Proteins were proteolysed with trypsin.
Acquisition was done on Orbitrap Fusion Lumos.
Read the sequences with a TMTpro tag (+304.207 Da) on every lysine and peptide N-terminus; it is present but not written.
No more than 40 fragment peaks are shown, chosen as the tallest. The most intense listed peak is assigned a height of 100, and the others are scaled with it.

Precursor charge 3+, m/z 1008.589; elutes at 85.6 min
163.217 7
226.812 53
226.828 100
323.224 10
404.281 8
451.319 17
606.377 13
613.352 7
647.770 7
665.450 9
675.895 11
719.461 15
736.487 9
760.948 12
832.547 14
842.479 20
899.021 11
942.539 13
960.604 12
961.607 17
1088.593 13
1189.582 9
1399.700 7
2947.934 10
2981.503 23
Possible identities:
#1 LEQNKEVAYLSYQLATIK (prob. 90%)
Calculated mass: 3022.7525 Da; Intensity explained: 34%; Bonds covered: 8 of 17; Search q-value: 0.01; Observed mass: 3022.745 Da; Residues the ladder does not order: L1-E6, V7-A8, Y12-L14, T16-I17
Assignments: 451.319 (y1), 665.450 (y3), 736.487 (y4), 675.895 (b6 2+), 760.948 (b8 2+), 842.479 (b9 2+), 899.021 (b10 2+), 942.539 (b11 2+), 719.461 (y4-NH3), 832.547 (y5-NH3), 960.604 (y6-NH3)